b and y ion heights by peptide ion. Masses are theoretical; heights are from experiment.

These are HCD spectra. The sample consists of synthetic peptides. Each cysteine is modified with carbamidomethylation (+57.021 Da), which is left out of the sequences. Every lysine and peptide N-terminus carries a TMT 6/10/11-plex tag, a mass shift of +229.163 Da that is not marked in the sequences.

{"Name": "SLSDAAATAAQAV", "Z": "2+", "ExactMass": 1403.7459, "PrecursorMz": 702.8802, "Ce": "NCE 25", "mass_to_charge": [118.086, 189.123, 317.182, 388.219, 560.304, 632.345, 774.419, 845.457, 946.504, 1017.541, 1088.578, 1216.637], "RelativeIntensity": [18, 12, 35, 18, 12, 24, 71, 100, 65, 53, 76, 12], "assignment": ["y1", "y2", "y3", "y4", "y6", "b4", "b6", "b7", "b8", "b9", "b10", "b11"]}

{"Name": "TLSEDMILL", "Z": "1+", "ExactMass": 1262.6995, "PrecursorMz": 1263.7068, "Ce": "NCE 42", "mass_to_charge": [331.218, 444.302, 531.334, 660.377, 775.404, 906.444], "RelativeIntensity": [51, 22, 15, 13, 100, 8], "assignment": ["b1", "b2", "b3", "b4", "b5", "b6"]}

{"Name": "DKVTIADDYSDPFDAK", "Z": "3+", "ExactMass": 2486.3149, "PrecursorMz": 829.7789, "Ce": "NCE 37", "mass_to_charge": [345.197, 351.731, 376.276, 401.265, 403.734, 447.313, 451.789, 508.331, 543.850, 562.340, 601.363, 658.877, 702.455, 709.408, 740.408, 783.924, 801.523, 806.461, 841.438, 902.571, 921.488, 1008.520, 1015.655, 1021.012, 1086.692, 1171.583, 1201.719, 1286.610, 1316.746, 1401.637, 1472.674, 1479.810, 1566.842, 1681.869], "RelativeIntensity": [11, 8, 24, 11, 9, 73, 39, 21, 15, 38, 40, 100, 6, 24, 11, 5, 6, 82, 31, 8, 7, 7, 6, 2, 4, 5, 6, 2, 8, 2, 1, 1, 1, 5], "assignment": ["b1", "b2++", "y1", "b3++", "y5++", "y2", "b4++", "b5++", "b6++", "y3", "b7++", "b8++", "b2", "y4", "b9++", "b10++", "b3", "y5", "b11++", "b4", "y6", "y7", "b5", "b14++", "b6", "y8", "b7", "y9", "b8", "y10", "y11", "b9", "b10", "b11"]}

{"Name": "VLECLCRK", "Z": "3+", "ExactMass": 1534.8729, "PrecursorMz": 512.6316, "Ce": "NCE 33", "mass_to_charge": [266.692, 329.239, 346.707, 376.276, 403.249, 442.323, 483.265, 547.786, 571.365, 580.810, 604.328, 731.396, 844.480, 1004.511], "RelativeIntensity": [5, 44, 6, 74, 8, 39, 100, 13, 100, 19, 84, 55, 23, 5], "assignment": ["y2++", "b1", "y3++", "y1", "y4++", "b2", "y5++", "y6++", "b3", "b7++", "y7++", "b4", "b5", "b6"]}

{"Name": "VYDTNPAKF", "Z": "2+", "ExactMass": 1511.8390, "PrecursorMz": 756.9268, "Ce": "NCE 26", "mass_to_charge": [329.239, 492.302, 523.344, 594.381, 607.329, 674.387, 691.434, 708.377, 805.477, 822.419, 906.525, 990.509, 1021.552, 1184.615], "RelativeIntensity": [38, 14, 14, 3, 94, 100, 60, 15, 14, 57, 89, 12, 20, 52], "assignment": ["b1", "b2", "y2", "y3", "b3", "b8++", "y4", "b4", "y5", "b5", "y6", "b7", "y7", "y8"]}

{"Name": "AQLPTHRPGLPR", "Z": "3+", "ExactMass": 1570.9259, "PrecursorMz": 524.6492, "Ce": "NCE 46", "mass_to_charge": [175.119, 270.169, 272.172, 301.207, 348.219, 385.256, 416.749, 429.266, 439.258, 442.277, 515.799, 517.309, 539.330, 542.350, 572.341, 594.346, 636.370, 639.403, 695.431, 740.450, 832.490, 877.509, 1030.590], "RelativeIntensity": [40, 1, 17, 35, 3, 3, 6, 100, 1, 8, 6, 4, 77, 54, 2, 5, 7, 4, 1, 12, 2, 3, 4], "assignment": ["y1", "y5++", "y2", "b1", "y6++", "y3", "y7++", "b2", "b6++", "y4", "y9++", "b7++", "y5", "b3", "y10++", "b9++", "y11++", "b4", "y6", "b5", "y7", "b6", "y9"]}

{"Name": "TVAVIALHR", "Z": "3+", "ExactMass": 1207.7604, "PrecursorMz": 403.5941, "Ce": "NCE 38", "mass_to_charge": [156.593, 175.119, 213.135, 248.653, 305.195, 312.178, 331.218, 425.262, 430.286, 496.299, 501.323, 600.392, 609.383, 708.452, 713.476, 784.513], "RelativeIntensity": [3, 32, 3, 2, 1, 15, 17, 20, 41, 53, 100, 42, 21, 3, 4, 1], "assignment": ["y2++", "y1", "y3++", "y4++", "y5++", "y2", "b1", "y3", "b2", "y4", "b3", "b4", "y5", "y6", "b5", "b6"]}

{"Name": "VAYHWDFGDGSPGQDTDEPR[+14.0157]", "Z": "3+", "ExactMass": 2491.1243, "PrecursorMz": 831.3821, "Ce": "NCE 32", "mass_to_charge": [189.135, 286.187, 329.239, 350.703, 400.276, 415.230, 443.742, 501.256, 514.736, 530.257, 563.339, 574.790, 603.301, 631.305, 660.814, 689.325, 700.398, 732.841, 746.332, 874.390, 886.477, 931.412, 1001.504, 1028.464, 1103.979, 1115.496, 1172.518, 1205.594, 1287.545, 1320.621, 1344.566, 1464.675, 1491.635, 1606.662], "RelativeIntensity": [6, 48, 5, 28, 7, 21, 14, 100, 38, 4, 33, 19, 17, 14, 41, 22, 43, 28, 12, 7, 5, 16, 11, 66, 4, 5, 20, 3, 7, 5, 10, 4, 8, 4], "assignment": ["y1", "y2", "b1", "b4++", "b2", "y3", "b5++", "b6++", "y9++", "y4", "b3", "b7++", "b8++", "y5", "b9++", "b10++", "b4", "b11++", "y6", "y7", "b5", "y8", "b6", "y9", "b18++", "y10", "y11", "b8", "y12", "b9", "y13", "b11", "y14", "y15"]}

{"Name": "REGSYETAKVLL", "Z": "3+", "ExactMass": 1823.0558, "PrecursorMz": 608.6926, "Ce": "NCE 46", "mass_to_charge": [132.102, 193.639, 258.161, 286.671, 330.187, 344.254, 386.271, 411.719, 476.240, 515.314, 526.764, 562.283, 572.335, 659.367, 740.912, 772.549, 822.431, 951.473, 1052.521, 1123.558], "RelativeIntensity": [12, 20, 16, 25, 34, 41, 70, 31, 100, 19, 62, 50, 13, 22, 43, 11, 27, 22, 14, 45], "assignment": ["y1", "b1++", "b2++", "b3++", "b4++", "y3", "b1", "b5++", "b6++", "b2", "b7++", "b8++", "b3", "b4", "b9++", "y5", "b5", "b6", "b7", "b8"]}

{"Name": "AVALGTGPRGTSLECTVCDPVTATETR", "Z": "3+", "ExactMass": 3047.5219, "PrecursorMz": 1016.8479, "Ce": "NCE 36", "mass_to_charge": [175.119, 276.167, 301.207, 400.276, 471.313, 506.257, 526.824, 577.294, 584.397, 605.859, 641.418, 678.342, 705.917, 742.466, 770.438, 777.410, 799.488, 850.454, 874.463, 900.977, 950.512, 989.490, 1030.527, 1088.040, 1136.567, 1149.521, 1186.101, 1233.073, 1236.625, 1248.589, 1289.615, 1325.134, 1349.637, 1374.668, 1387.188, 1437.712, 1509.667], "RelativeIntensity": [12, 18, 18, 12, 11, 3, 4, 5, 9, 2, 5, 6, 2, 3, 14, 3, 5, 9, 100, 13, 13, 6, 5, 72, 3, 12, 4, 7, 2, 6, 4, 8, 4, 8, 3, 4, 4], "assignment": ["y1", "y2", "b1", "b2", "b3", "y4", "b9++", "y5", "b4", "b11++", "b5", "y6", "b13++", "b6", "b14++", "y7", "b7", "b15++", "y8", "b16++", "b17++", "y9", "b18++", "b19++", "b20++", "y10", "b21++", "y23++", "b22++", "y11", "y24++", "y25++", "y12", "y26++", "b25++", "b26++", "y13"]}

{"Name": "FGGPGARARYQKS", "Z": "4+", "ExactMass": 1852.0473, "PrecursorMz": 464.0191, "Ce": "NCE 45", "mass_to_charge": [106.050, 367.216, 377.239, 434.260, 436.751, 454.932, 455.769, 464.256, 472.269, 491.282, 492.946, 550.320, 588.334, 591.366, 631.851, 645.356, 681.894, 695.881, 716.393, 738.915, 754.430], "RelativeIntensity": [3, 4, 22, 42, 6, 3, 2, 10, 2, 100, 6, 2, 2, 5, 8, 9, 2, 9, 3, 4, 6], "assignment": ["y1", "b9+++", "b1", "b2", "b7++", "y10+++", "y5++", "b11+++", "b8++", "b3", "y12+++", "b9++", "b4", "y3", "b10++", "b5", "y10++", "b11++", "b6", "y12++", "y4"]}

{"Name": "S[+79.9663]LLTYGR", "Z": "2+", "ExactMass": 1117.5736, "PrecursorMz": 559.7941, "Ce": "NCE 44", "mass_to_charge": [175.119, 232.140, 395.204, 397.169, 496.251, 609.336, 623.337, 722.420], "RelativeIntensity": [100, 24, 32, 23, 44, 24, 8, 25], "assignment": ["y1", "y2", "y3", "b1", "y4", "y5", "b3", "y6"]}

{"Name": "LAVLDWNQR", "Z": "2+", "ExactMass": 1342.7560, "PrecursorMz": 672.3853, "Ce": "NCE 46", "mass_to_charge": [175.119, 303.178, 343.254, 414.291, 417.220, 513.360, 603.300, 626.444, 718.327, 741.471, 831.411, 930.479, 1001.516], "RelativeIntensity": [61, 17, 73, 100, 10, 65, 99, 19, 7, 66, 5, 4, 7], "assignment": ["y1", "y2", "b1", "b2", "y3", "b3", "y4", "b4", "y5", "b5", "y6", "y7", "y8"]}

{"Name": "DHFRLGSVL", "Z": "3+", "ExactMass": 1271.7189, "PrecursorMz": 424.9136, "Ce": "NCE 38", "mass_to_charge": [132.102, 231.170, 241.632, 315.166, 345.197, 393.216, 449.758, 464.772, 478.269, 482.256, 521.785, 571.319, 629.324, 785.426, 791.477, 955.531, 1042.563], "RelativeIntensity": [82, 4, 5, 4, 60, 38, 8, 5, 52, 34, 100, 4, 11, 1, 3, 5, 4], "assignment": ["y1", "y2", "b2++", "b3++", "b1", "b4++", "b5++", "y8++", "b6++", "b2", "b7++", "b8++", "b3", "b4", "y7", "b6", "b7"]}